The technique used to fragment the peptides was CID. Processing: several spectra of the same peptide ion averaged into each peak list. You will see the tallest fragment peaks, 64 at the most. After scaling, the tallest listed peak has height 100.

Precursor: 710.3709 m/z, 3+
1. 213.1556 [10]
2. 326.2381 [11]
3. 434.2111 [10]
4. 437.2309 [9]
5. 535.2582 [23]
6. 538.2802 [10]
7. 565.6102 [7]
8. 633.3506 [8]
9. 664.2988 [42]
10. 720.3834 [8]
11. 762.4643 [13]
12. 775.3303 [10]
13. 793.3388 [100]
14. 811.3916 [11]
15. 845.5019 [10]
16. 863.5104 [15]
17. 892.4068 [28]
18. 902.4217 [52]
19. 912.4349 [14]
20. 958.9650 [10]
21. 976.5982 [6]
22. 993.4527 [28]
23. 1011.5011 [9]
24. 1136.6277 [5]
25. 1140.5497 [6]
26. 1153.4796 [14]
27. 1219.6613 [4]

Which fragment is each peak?
m/z 434.2111: y3 +C(cam)VR
m/z 535.2582: y4 +T
m/z 664.2988: y5 +E
m/z 793.3388: y6 +E
m/z 892.4068: y7 +V
m/z 993.4527: y8 +T
m/z 1153.4796: y9 +C(cam)
m/z 902.4217: y15 2+
m/z 958.9650: y16 2+ +L
m/z 213.1556: b2 +VL
m/z 326.2381: b3 +L
m/z 762.4643: b7
m/z 863.5104: b8 +T
m/z 976.5982: b9 +L
m/z 1136.6277: b10 +C(cam)
m/z 775.3303: y6-H2O
m/z 845.5019: b8-H2O
m/z 1219.6613: b11-H2O
m/z 437.2309: internal PPLE
m/z 538.2802: internal PPLET

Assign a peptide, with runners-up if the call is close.
VLLPPLETLC(cam)TVEETC(cam)VR
Posterior probability: 0.99

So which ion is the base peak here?
You are looking at y6 at m/z 793.3388, which corresponds to the last 6 residues (EETCVR), charge 1+.

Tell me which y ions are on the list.
y3, y4, y5, y6, y7, y8, y9, y15 and y16.